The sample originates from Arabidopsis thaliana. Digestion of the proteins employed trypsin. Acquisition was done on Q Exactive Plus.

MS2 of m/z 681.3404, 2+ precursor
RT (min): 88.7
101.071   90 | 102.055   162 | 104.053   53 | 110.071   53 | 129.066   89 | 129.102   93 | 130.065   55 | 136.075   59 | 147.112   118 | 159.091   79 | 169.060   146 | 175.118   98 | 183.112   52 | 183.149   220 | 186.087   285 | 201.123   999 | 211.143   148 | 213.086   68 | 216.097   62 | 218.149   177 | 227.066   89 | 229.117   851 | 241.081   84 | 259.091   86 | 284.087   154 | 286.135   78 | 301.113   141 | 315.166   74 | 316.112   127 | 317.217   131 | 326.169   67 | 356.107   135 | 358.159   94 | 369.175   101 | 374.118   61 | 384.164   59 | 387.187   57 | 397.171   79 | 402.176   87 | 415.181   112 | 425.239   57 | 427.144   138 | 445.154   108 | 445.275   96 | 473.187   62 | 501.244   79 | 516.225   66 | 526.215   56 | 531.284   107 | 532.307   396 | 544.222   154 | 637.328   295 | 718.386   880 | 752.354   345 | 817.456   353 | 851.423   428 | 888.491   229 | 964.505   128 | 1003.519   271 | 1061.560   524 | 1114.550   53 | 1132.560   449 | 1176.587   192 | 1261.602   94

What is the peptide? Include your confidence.
GQDPIVDGELYR, 99%

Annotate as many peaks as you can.
m/z 101.071: immonium Q
m/z 102.055: immonium E
m/z 136.075: immonium Y
m/z 169.060: b(2)-NH3
m/z 175.118: y(1)
m/z 186.087: b(2)
m/z 284.087: b(3)-NH3
m/z 301.113: b(3)
m/z 326.169: int(DPI)
m/z 415.181: int(DGEL)
m/z 425.239: int(DPIV)
m/z 531.284: y(9)^2+
m/z 637.328: y(5)
m/z 752.354: y(6)
m/z 851.423: y(7)
m/z 964.505: y(8)
m/z 1061.560: y(9)
m/z 1176.587: y(10)

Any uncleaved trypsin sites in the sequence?
Missed sites: 0.